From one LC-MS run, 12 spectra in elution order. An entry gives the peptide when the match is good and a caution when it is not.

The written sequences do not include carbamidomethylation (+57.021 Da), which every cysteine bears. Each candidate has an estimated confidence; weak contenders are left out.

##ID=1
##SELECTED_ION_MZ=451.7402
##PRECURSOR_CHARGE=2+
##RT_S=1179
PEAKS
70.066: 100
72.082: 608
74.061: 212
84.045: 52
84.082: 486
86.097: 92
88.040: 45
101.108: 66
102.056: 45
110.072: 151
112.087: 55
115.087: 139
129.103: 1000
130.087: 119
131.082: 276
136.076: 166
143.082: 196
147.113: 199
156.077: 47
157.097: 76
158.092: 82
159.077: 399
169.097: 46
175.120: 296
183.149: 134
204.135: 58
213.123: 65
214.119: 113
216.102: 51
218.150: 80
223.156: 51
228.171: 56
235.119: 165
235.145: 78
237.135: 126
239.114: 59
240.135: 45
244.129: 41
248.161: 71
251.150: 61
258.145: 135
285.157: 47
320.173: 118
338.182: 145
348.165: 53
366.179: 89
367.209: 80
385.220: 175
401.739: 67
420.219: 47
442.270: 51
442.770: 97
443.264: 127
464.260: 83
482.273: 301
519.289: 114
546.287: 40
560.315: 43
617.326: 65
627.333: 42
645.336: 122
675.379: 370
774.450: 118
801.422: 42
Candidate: TGVYPHTK (firm)
Formula: C41H63N11O12
Error: +0.1 ppm
Share of listed intensity explained: 55%
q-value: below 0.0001
Protein: peptide-methionine (S)-S-oxide reductase (MSRA, D7FRP8)
Position in protein: 212-219
Fragment assignments: 147.113 y1 +K, 248.161 y2 +T, 385.220 y3 +H, 482.273 y4 +P, 645.336 y5 +Y, 801.422 y7 +GV, 159.077 b2 +TG, 258.145 b3 +V, 129.103 y1-H2O, 130.087 y1-NH3, 367.209 y3-H2O, 464.260 y4-H2O, 240.135 b3-H2O, 74.061 a1, 131.082 a2, 70.066 imm P, 72.082 imm V, 84.082 imm K-NH3, 101.108 imm K, 110.072 imm H, 136.076 imm Y
Another precursor seems to contribute: KVGVVSSAR, 2+, precursor 451.78. Ions: 175.120 y1, 228.171 b2, 420.219 y4, 519.289 y5, 675.379 y7, 774.450 y8

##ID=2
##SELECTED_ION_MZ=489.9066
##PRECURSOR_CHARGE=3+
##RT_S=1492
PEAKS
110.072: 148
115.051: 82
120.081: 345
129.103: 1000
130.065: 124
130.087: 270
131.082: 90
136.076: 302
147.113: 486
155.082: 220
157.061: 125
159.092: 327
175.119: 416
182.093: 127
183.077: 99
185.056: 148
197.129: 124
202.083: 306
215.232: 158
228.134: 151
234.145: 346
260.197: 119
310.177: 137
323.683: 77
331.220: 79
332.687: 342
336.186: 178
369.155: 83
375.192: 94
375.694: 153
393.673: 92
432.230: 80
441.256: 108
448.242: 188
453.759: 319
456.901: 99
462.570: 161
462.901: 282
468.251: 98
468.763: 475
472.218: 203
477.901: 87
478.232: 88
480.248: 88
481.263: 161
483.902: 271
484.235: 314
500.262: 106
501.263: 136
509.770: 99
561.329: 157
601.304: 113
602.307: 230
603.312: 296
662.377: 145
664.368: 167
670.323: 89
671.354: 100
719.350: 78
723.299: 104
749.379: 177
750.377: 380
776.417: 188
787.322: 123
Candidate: QAWM(+15.99)RDPEKYK (firm)
Formula: C65H98N18O19S
Error: +0.2 ppm
Share of listed intensity explained: 35%
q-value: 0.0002
Protein: Uncharacterized protein (Esi_0143_0009, D7FKB3)
Position in protein: 105-115
Fragment assignments: 147.113 y1 +K, 310.177 y2 +Y, 664.368 y5 +PEK, 332.687 y5²⁺, 468.251 y7²⁺ +RD, 670.323 y10²⁺ +AWM(+15.99), 129.103 y1-H2O, 130.087 y1-NH3, 323.683 y5-H2O²⁺, 182.093 b2-H2O, 183.077 b2-NH3, 369.155 b3-NH3, 787.322 b6-NH3, 393.673 b6-H2O²⁺, 483.902 prec-H2O³⁺, 484.235 prec-NH3³⁺, 136.076 imm Y, 159.092 imm W

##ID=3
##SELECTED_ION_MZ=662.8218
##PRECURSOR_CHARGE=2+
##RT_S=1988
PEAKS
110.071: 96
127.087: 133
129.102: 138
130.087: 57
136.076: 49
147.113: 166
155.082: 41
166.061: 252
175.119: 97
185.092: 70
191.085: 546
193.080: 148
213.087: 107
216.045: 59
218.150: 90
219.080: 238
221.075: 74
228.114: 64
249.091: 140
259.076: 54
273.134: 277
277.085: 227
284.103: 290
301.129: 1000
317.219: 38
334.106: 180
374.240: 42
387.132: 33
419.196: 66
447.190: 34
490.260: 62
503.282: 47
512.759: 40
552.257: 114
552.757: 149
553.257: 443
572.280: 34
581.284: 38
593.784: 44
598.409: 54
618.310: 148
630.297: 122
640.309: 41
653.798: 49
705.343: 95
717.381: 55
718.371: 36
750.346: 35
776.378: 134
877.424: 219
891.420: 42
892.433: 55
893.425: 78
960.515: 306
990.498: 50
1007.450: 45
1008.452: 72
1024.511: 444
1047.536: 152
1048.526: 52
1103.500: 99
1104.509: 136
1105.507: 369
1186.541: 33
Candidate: YHPSSIM(+15.99)FAQK (good)
Formula: C60H89N15O17S
Error: +0.7 ppm
Share of listed intensity explained: 31%
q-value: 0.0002
Protein: Uncharacterized protein (Esi_0099_0098, D8LUC9)
Position in protein: 117-127
Fragment assignments: 147.113 y1 +K, 640.309 y5, 1024.511 y9, 512.759 y9²⁺, 581.284 y10²⁺ +H, 301.129 b2 +YH, 129.102 y1-H2O, 130.087 y1-NH3, 960.515 y9-CH4SO, 572.280 y10-H2O²⁺, 273.134 a2, 110.071 imm H, 136.076 imm Y
Another precursor seems to contribute: M(+15.99)EGLTASDEGAVK, 2+, precursor 662.31. Ions: 277.085 b2, 317.219 y3, 334.106 b3, 374.240 y4, 447.190 b4, 503.282 y5, 618.310 y6, 705.343 y7, 776.378 y8, 877.424 y9, 1047.536 y11

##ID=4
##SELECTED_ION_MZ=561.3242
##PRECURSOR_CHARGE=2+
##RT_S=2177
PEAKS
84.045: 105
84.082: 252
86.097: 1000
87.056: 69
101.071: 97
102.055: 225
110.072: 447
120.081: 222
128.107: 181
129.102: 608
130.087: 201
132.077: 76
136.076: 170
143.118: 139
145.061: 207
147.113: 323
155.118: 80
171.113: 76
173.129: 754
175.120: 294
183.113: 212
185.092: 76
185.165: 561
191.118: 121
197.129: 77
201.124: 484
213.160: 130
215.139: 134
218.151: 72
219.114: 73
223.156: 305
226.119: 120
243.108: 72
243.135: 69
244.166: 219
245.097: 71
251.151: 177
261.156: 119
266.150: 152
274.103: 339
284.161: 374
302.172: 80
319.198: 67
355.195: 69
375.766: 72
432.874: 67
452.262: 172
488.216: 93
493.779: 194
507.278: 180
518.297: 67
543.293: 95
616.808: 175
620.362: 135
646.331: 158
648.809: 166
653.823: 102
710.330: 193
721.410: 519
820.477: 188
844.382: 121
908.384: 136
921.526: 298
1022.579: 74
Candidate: VTTVTLSTTAK (firm)
Formula: C48H88N12O18
Error: -0.1 ppm
Share of listed intensity explained: 46%
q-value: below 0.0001
Protein: Uncharacterized protein (Esi_0289_0008, D7FV53)
Position in protein: 878-888
Fragment assignments: 147.113 y1 +K, 218.151 y2 +A, 319.198 y3 +T, 507.278 y5 +ST, 620.362 y6 +L, 721.410 y7 +T, 820.477 y8 +V, 921.526 y9 +T, 1022.579 y10 +T, 201.124 b2 +VT, 302.172 b3 +T, 129.102 y1-H2O, 130.087 y1-NH3, 452.262 y9-H2O²⁺, 183.113 b2-H2O, 284.161 b3-H2O, 173.129 a2, 84.082 imm K-NH3, 86.097 imm L/I

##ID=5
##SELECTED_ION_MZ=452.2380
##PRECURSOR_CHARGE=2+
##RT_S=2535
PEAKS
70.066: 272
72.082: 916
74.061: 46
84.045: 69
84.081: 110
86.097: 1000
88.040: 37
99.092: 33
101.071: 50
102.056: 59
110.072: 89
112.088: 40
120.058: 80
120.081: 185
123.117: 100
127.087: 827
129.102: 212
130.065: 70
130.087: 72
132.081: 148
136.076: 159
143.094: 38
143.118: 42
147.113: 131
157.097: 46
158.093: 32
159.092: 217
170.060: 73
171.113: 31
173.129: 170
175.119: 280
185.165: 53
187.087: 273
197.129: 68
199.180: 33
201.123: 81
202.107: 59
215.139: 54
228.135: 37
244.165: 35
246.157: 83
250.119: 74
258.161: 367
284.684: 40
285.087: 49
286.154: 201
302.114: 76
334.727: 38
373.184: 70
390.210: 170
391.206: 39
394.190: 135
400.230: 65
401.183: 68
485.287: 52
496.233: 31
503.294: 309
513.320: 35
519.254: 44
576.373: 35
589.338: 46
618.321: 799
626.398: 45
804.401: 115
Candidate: VWDISQR (firm)
Formula: C40H62N12O12
Error: +0.5 ppm
Share of listed intensity explained: 56%
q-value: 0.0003
Protein: Coatomer subunit alpha (CPC23, D8LL95)
Position in protein: 278-284
Fragment assignments: 175.119 y1 +R, 390.210 y3 +SQ, 503.294 y4 +I, 618.321 y5 +D, 804.401 y6 +W, 286.154 b2 +VW, 401.183 b3 +D, 158.093 y1-NH3, 485.287 y4-H2O, 394.190 y6-NH3²⁺, 258.161 a2, 373.184 a3, 173.129 IS-CO internal, 201.123 IS internal, 302.114 WD internal, 72.082 imm V, 84.045 imm Q-NH3, 86.097 imm L/I, 88.040 imm D, 101.071 imm Q, 112.088 imm R-NH3, 159.092 imm W

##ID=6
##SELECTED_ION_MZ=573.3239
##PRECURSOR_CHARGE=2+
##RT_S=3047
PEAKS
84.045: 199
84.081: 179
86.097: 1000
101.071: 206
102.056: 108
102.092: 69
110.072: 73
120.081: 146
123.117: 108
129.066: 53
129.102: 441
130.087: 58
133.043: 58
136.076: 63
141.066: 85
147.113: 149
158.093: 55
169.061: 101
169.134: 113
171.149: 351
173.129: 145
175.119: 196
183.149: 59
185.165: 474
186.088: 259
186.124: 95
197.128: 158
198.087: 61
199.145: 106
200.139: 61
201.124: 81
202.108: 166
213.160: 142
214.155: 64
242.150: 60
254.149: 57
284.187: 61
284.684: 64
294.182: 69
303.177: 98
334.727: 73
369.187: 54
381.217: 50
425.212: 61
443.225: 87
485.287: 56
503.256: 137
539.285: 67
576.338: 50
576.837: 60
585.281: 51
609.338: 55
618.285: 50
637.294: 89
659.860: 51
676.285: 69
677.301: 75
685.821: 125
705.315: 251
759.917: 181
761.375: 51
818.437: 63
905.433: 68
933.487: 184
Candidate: IVDSTGALELK (tentative)
Fragment assignments: 147.113 y1 +K, 933.487 y9, 213.160 b2 +IV, 129.102 y1-H2O, 130.087 y1-NH3, 485.287 y4-NH3, 185.165 a2, 84.045 imm E-H2O, 84.081 imm K-NH3, 86.097 imm L/I, 102.056 imm E
Another precursor seems to contribute: QISNLQQSISDAEQR, 3+, precursor 572.96. Ions: 175.119 y1, 242.150 b2, 303.177 y2, 443.225 b4, 503.256 y4, 618.285 y5, 705.315 y6, 905.433 y8

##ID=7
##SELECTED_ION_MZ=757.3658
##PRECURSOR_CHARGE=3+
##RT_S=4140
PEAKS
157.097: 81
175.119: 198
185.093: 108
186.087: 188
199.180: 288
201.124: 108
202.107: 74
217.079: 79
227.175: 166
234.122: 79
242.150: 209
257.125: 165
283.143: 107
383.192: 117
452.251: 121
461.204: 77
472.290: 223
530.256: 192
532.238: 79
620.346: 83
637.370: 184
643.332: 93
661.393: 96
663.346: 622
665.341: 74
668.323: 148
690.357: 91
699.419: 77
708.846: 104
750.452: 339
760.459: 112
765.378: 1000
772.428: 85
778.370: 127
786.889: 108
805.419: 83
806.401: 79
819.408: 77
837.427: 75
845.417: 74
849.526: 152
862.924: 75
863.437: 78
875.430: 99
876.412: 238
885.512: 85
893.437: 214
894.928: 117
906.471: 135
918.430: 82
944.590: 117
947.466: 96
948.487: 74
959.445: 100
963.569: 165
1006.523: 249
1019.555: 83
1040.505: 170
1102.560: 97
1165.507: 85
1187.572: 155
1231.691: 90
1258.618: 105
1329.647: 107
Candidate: LIESYDTNGDGVLQPSEFASK (good)
Formula: C99H152N24O37
Error: +0.2 ppm
Share of listed intensity explained: 31%
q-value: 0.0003
Protein: TIC 20 related, plastid import (TIC, D8LTM8)
Position in protein: 187-207
Fragment assignments: 452.251 y4, 668.323 y6 +SE, 765.378 y7 +P, 383.192 y7²⁺, 893.437 y8 +Q, 1006.523 y9 +L, 227.175 b2 +LI, 1165.507 b11, 875.430 y8-H2O, 876.412 y8-NH3, 199.180 a2, 461.204 PSEF internal, 532.238 PSEFA internal

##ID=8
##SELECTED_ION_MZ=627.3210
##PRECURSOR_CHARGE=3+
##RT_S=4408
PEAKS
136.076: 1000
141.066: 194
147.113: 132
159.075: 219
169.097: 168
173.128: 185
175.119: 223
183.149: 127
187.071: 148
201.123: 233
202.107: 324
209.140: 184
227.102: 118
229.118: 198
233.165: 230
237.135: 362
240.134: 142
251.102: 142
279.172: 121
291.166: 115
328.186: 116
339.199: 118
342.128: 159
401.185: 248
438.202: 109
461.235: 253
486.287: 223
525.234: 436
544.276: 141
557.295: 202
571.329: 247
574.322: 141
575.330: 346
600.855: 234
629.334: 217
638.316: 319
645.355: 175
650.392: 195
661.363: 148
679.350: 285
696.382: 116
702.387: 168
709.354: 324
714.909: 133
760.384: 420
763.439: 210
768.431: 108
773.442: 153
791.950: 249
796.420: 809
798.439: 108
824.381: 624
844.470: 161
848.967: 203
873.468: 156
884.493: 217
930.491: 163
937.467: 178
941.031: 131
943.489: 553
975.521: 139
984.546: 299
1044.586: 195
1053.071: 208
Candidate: KDDVVAPAFLDALSM(+15.99)GSK (firm)
Formula: C82H134N20O28S
Error: +0.8 ppm
Share of listed intensity explained: 37%
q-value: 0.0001
Protein: ATP-dependent Clp protease proteolytic subunit (CLP, D7G416)
Position in protein: 297-314
Fragment assignments: 147.113 y1 +K, 291.166 y3 +GS, 438.202 y4 +M(+15.99), 525.234 y5 +S, 638.316 y6 +L, 709.354 y7 +A, 824.381 y8 +D, 937.467 y9 +L, 557.295 b5, 796.420 b8 +APA, 943.489 b9 +F, 461.235 y5-CH4SO, 574.322 y6-CH4SO, 645.355 y7-CH4SO, 760.384 y8-CH4SO, 873.468 y9-CH4SO, 227.102 b2-NH3, 342.128 b3-NH3, 240.134 APA internal, 544.276 PAFLD internal

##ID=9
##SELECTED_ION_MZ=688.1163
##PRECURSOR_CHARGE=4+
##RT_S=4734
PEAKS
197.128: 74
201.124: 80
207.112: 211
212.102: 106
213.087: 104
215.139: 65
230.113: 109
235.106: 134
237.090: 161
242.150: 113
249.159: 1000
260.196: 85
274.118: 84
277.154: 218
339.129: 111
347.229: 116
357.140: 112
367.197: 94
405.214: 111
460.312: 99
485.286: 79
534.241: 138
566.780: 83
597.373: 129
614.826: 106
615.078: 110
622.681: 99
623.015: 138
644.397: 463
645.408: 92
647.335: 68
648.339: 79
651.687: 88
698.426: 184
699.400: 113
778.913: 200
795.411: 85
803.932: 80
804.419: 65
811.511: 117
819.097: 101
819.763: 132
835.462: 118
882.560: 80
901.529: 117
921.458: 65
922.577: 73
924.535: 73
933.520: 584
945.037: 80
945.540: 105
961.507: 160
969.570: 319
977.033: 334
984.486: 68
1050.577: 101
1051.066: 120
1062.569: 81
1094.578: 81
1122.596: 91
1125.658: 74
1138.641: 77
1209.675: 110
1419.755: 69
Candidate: YIQTGSFSPVLHFM(+15.99)GVSALTHLSIK (firm)
Formula: C127H197N31O35S
Error: +1.9 ppm
Share of listed intensity explained: 61%
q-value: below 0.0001
Protein: Uncharacterized protein (Esi_0035_0076, D7FYU4)
Position in protein: 18-42
Fragment assignments: 260.196 y2 +IK, 347.229 y3 +S, 460.312 y4 +L, 597.373 y5 +H, 698.426 y6 +T, 811.511 y7 +L, 969.570 y9 +SA, 485.286 y9²⁺, 1125.658 y11 +GV, 1419.755 y13 +FM(+15.99), 778.913 y14²⁺ +H, 835.462 y15²⁺ +L, 933.520 y17²⁺ +PV, 622.681 y17³⁺, 977.033 y18²⁺ +S, 651.687 y18³⁺, 1050.577 y19²⁺ +F, 1122.596 y21²⁺ +GS, 277.154 b2 +YI, 405.214 b3 +Q, 945.037 y18-CH4SO²⁺, 249.159 a2, 197.128 PV internal, 201.124 LS internal, 207.112 SF-CO internal, 212.102 QT-H2O internal, 215.139 LT internal, 230.113 QT internal, 235.106 SF internal, 242.150 IQ internal, 623.015 y17³⁺ 13C, 945.540 y18-CH4SO²⁺ 13C

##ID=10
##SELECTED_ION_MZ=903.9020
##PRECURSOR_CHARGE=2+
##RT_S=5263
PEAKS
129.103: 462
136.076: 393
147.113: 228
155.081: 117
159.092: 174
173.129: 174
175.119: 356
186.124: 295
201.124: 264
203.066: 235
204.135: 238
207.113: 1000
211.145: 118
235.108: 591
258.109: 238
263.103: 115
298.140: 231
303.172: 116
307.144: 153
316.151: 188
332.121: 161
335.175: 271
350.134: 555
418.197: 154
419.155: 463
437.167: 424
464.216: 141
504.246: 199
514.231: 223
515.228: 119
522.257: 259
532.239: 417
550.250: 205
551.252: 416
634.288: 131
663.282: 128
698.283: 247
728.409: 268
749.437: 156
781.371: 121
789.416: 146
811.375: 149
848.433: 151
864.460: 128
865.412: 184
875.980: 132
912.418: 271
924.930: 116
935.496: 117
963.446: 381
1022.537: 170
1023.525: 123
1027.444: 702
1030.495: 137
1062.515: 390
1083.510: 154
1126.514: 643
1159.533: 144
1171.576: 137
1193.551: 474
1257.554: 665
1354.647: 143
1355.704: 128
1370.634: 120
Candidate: SFDSLMVDTLM(+15.99)SEMGK (firm)
Formula: C75H123N17O28S3
Error: +0.5 ppm
Share of listed intensity explained: 71%
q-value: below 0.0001
Protein: glutathione-disulfide reductase (GSR, D7G8E2)
Position in protein: 61-76
Fragment assignments: 147.113 y1 +K, 204.135 y2 +G, 335.175 y3 +M, 464.216 y4 +E, 551.252 y5 +S, 698.283 y6 +M(+15.99), 811.375 y7 +L, 912.418 y8 +T, 1027.444 y9 +D, 514.231 y9²⁺, 1126.514 y10 +V, 1257.554 y11 +M, 1370.634 y12 +L, 235.108 b2 +SF, 350.134 b3 +D, 437.167 b4 +S, 550.250 b5 +L, 129.103 y1-H2O, 186.124 y2-H2O, 634.288 y6-CH4SO, 963.446 y9-CH4SO, 1062.515 y10-CH4SO, 1193.551 y11-CH4SO, 332.121 b3-H2O, 419.155 b4-H2O, 532.239 b5-H2O, 663.282 b6-H2O, 207.113 a2, 522.257 a5, 173.129 SL-CO internal, 201.124 SL internal, 203.066 DS internal, 263.103 FD internal, 298.140 DSL-H2O internal, 316.151 DSL internal

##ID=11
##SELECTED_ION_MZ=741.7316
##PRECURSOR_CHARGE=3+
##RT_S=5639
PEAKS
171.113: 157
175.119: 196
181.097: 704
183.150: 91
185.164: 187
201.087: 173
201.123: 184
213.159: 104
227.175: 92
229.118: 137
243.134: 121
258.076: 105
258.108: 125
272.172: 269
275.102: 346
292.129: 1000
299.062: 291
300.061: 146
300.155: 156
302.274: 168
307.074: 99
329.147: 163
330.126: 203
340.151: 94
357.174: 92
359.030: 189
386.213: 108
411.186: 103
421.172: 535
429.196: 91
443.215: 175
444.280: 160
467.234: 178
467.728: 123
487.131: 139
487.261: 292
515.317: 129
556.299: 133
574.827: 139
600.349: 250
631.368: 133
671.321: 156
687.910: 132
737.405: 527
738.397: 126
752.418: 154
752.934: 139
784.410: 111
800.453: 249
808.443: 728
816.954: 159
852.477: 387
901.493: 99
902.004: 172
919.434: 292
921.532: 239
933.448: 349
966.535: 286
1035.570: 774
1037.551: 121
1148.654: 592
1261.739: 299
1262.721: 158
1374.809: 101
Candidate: YQEVAEELLINIAHLTNPR (firm)
Formula: C99H159N27O31
Error: +1.5 ppm
Share of listed intensity explained: 63%
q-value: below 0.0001
Protein: Sphingomyelin phosphodiesterase 4 (Esi_0102_0019, D7FGU8)
Position in protein: 626-644
Fragment assignments: 175.119 y1 +R, 272.172 y2 +P, 386.213 y3 +N, 487.261 y4 +T, 600.349 y5 +L, 737.405 y6 +H, 808.443 y7 +A, 921.532 y8 +I, 1035.570 y9 +N, 1148.654 y10 +I, 574.827 y10²⁺, 1261.739 y11 +L, 631.368 y11²⁺, 1374.809 y12 +L, 687.910 y12²⁺, 816.954 y14²⁺ +EE, 852.477 y15²⁺ +A, 902.004 y16²⁺ +V, 966.535 y17²⁺ +E, 292.129 b2 +YQ, 421.172 b3 +E, 275.102 b2-NH3, 171.113 VA internal, 201.087 AE internal, 201.123 EV-CO internal, 227.175 LL internal, 229.118 EV internal, 243.134 EL internal, 258.108 QE internal, 300.155 EVA internal, 357.174 QEV internal, 429.196 EVAE internal, 443.215 AEEL internal

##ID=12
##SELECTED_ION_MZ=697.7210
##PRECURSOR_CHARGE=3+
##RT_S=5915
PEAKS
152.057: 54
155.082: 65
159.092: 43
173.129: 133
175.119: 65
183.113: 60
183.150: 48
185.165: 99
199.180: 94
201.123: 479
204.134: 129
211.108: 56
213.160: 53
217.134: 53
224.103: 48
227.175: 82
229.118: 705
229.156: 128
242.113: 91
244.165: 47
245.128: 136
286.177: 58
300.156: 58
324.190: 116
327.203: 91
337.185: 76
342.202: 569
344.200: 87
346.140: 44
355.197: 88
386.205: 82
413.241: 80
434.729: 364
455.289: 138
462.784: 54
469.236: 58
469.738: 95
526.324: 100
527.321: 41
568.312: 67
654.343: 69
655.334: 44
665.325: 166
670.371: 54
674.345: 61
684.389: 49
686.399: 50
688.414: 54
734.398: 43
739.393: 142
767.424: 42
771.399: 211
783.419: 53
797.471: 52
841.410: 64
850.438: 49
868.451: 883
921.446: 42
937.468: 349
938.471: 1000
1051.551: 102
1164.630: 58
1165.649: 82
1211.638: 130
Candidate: DIILAPGSLPFVPPGVQADGK (firm)
Formula: C97H155N23O28
Error: -0.0 ppm
Share of listed intensity explained: 55%
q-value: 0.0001
Protein: Dihydrolipoamide dehydrogenase (GCSL, D8LL48)
Position in protein: 202-222
Fragment assignments: 204.134 y2 +GK, 674.345 y7, 771.399 y8 +P, 386.205 y8²⁺, 868.451 y9 +P, 434.729 y9²⁺, 1211.638 y12 +PFV, 783.419 y16²⁺, 229.118 b2 +DI, 342.202 b3 +I, 455.289 b4 +L, 526.324 b5 +A, 767.424 b8 +PGS, 850.438 y9-H2O, 211.108 b2-H2O, 324.190 b3-H2O, 201.123 a2, 155.082 PG internal, 199.180 II-CO internal, 217.134 PF-CO internal, 224.103 PGS-H2O internal, 227.175 II internal, 242.113 PGS internal, 245.128 PF internal, 355.197 PGSL internal

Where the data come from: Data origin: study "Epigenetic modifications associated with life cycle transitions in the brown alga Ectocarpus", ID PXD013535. The origin of the sample is Ectocarpus siliculosus. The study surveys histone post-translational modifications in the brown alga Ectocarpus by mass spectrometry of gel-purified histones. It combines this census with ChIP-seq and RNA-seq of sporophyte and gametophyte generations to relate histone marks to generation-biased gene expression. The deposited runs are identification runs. Recorded for this sample: strain: Ec32; material: histones from isolated nuclei; extract: acid-extracted histones, SDS-PAGE gel band, protease digest. Proteolysis: trypsin. The instrument was Q Exactive HF-X, and the fragmentation method was HCD.